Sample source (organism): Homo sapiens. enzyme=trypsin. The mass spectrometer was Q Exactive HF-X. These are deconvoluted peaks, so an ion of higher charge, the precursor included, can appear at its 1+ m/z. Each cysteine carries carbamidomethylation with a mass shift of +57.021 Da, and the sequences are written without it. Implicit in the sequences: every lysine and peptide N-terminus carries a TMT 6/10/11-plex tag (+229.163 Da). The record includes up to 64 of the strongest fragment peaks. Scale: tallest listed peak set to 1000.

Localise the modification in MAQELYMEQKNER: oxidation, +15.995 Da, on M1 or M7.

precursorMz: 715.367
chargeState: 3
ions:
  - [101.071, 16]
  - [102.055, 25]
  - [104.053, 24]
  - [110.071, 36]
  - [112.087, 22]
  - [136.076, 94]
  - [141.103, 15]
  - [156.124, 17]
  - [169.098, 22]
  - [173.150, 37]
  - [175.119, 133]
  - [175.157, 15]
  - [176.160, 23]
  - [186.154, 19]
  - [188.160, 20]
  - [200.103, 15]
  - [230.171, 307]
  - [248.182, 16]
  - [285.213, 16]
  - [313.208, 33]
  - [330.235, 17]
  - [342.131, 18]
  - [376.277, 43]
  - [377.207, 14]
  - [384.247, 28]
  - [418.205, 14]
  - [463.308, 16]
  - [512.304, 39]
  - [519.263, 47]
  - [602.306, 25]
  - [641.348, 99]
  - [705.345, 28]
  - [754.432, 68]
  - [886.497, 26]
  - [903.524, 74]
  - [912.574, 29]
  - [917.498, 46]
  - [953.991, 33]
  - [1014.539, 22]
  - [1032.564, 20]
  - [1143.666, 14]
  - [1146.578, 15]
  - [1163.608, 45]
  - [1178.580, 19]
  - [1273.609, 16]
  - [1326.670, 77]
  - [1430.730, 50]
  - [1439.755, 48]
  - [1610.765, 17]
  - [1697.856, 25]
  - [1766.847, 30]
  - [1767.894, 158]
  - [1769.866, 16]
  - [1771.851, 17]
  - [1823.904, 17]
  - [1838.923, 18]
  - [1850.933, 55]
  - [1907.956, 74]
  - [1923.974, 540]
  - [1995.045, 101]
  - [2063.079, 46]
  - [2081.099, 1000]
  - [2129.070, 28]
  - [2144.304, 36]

The modified site is M1, giving M(ox)AQELYMEQKNER. y8 at 1326.670, y9 at 1439.755 and y12 at 1767.894: consistent with M1, not with M7.

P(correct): 0.99
Fragment annotation: 101.071 immonium Q, 102.055 immonium E, 104.053 immonium M, 112.087 immonium R-NH3, 136.076 immonium Y, 175.119 y1, 230.171 intact tag, 377.207 b1, 384.247 b2-CH4SO, 418.205 y3, 512.304 b3-CH4SO, 641.348 b4-CH4SO, 705.345 b4, 754.432 b5-CH4SO, 886.497 y5-NH3, 903.524 y5, 917.498 b6-CH4SO, 1032.564 y6, 1146.578 y7-NH3, 1163.608 y7, 1326.670 y8, 1439.755 y9, 1767.894 y12, 1823.904 b11-NH3